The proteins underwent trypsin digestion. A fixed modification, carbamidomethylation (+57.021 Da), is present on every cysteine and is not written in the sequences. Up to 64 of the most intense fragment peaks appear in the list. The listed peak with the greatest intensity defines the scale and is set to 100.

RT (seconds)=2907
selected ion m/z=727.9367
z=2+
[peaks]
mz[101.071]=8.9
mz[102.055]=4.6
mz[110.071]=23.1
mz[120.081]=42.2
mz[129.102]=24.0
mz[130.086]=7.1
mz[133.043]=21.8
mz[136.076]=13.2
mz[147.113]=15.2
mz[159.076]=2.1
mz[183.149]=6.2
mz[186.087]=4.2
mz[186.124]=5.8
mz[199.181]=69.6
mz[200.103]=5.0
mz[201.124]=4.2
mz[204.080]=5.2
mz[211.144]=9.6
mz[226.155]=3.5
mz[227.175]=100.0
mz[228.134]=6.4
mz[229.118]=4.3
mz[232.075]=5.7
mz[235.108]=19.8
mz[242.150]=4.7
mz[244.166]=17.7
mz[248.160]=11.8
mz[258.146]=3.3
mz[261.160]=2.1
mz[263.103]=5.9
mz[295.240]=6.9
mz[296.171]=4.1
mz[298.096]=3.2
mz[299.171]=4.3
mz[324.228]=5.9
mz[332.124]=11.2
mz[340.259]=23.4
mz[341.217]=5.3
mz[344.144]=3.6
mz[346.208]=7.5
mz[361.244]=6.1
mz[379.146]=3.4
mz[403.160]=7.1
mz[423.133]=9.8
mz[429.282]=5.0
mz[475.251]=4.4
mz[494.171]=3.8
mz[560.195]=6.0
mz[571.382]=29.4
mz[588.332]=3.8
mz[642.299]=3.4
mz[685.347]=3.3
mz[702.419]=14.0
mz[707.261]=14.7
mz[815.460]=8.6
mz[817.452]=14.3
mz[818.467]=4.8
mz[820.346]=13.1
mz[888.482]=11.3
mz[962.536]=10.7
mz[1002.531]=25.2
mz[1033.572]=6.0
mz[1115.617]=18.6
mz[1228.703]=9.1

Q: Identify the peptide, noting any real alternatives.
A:
#1 ILILNADMPLITK, 99%

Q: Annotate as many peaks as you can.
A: y1 +K at 147.113; y2 +T at 248.160; y3 +I at 361.244; y5 +PL at 571.382; y6 +M at 702.419; y7 +D at 817.452; y8 +A at 888.482; y9 +N at 1002.531; y10 +L at 1115.617; y11 +I at 1228.703; b2 +IL at 227.175; b3 +I at 340.259; y1-18 at 129.102; y1-17 at 130.086; a2 at 199.181; PL-28 internal at 183.149; NA internal at 186.087; PL internal at 211.144; LN internal at 228.134; LNA internal at 299.171; PLI internal at 324.228; ILN internal at 341.217; y7+i at 818.467
Another precursor seems to contribute: HCDFFLLDDAQFLQGKPK (3+), giving y2 at 244.166; b2 at 298.096; y4 at 429.282; b4 at 560.195; b5 at 707.261; b6 at 820.346